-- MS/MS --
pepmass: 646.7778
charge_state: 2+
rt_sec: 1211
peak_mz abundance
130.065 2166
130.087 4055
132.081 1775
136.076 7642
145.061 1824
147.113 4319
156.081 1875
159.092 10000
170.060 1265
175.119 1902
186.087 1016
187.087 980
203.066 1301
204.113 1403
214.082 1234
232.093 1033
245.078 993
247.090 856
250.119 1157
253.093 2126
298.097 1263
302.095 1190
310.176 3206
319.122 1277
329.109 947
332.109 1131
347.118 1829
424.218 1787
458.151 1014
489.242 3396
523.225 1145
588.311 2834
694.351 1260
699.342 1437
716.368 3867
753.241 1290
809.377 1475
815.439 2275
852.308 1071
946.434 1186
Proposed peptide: WC[Carbamidomethyl]HDNGVNYK
Conf.: 0.99
Modified residues: carbamidomethylation on C2 | Chemical formula: C56H77N17O17S | Theoretical neutral mass: 1291.5404 Da | Precursor error: +0.5 ppm | Matched intensity: 53% | Bond coverage: 6 of 9 | Protein match: Fibronectin (FN1, Q28377) | Location: 2341-2350 | Species: Equus caballus | Observed mass: 1291.541 Da
Assigned peaks: y1-NH3 130.087; Y immonium 136.076; y1 147.113; W immonium 159.092; internal-HD 253.093; internal-C[Carbamidomethyl]H 298.097; y2 310.176; a2 319.122; b2-H2O 329.109; b2 347.118; y3 424.218; y6 694.351; b6-NH3 753.241; y7 809.377; b7-NH3 852.308; y8 946.434
Probable second peptide in the scan: SGSDEVQVGQER [z=2] - b2 145.061; y1 175.119; b3 232.093; y4 489.242; y5 588.311; y6 716.368; y7 815.439

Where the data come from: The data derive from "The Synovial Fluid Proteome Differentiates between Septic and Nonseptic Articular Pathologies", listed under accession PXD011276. Organism of origin: Equus caballus. Recorded for this sample: material: synovial fluid; health: osteochondrosis; extract: ProteoMiner low-abundance protein enrichment, on-bead tryptic digest. Proteolysis: trypsin. Data were collected on Q Exactive.